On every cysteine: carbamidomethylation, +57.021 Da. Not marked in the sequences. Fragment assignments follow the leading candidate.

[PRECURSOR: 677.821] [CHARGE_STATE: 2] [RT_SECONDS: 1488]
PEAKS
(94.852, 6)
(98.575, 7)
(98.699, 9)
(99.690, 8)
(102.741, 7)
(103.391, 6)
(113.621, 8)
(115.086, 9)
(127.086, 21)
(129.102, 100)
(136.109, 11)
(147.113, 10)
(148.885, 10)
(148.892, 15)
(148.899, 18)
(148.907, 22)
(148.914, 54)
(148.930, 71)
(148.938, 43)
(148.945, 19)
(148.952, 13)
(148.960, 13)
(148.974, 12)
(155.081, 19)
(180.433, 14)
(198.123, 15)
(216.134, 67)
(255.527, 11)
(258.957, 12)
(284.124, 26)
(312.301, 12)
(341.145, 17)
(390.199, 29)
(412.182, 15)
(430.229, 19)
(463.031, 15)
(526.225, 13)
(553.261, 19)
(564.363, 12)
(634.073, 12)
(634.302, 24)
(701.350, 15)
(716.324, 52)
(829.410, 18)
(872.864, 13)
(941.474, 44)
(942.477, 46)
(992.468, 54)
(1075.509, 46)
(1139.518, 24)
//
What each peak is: 147.113 y1 +K, 390.199 y4 +GGE, 553.261 y5 +Y, 716.324 y6 +Y, 829.410 y7 +I, 992.468 y8 +Y, 1139.518 y9 +M[Oxidation], 634.302 y10(2+) +K, 216.134 b2 +SK, 526.225 b4 +M[Oxidation]Y, 129.102 y1-18, 1075.509 y9-64, 198.123 b2-18
Sequences that fit:
1. SKM[Oxidation]YIYYGGEK (prob. 99%)
Elemental formula: C62H91N13O19S | Intensity explained: 41% | Backbone bonds with an ion: 8 of 10 | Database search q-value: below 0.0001 | Measured neutral mass: 1353.627 Da | Residues whose order the peaks leave open: G8-E10

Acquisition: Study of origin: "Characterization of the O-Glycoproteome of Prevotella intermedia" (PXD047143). The sample was obtained from Prevotella intermedia ATCC 25611 = DSM 20706. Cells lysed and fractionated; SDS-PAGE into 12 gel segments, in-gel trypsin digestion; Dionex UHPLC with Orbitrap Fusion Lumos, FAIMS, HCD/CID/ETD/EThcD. Recorded for this sample: strain: ATCC 25611. Proteolysis: trypsin. Mass spectrometer: Orbitrap Fusion Lumos.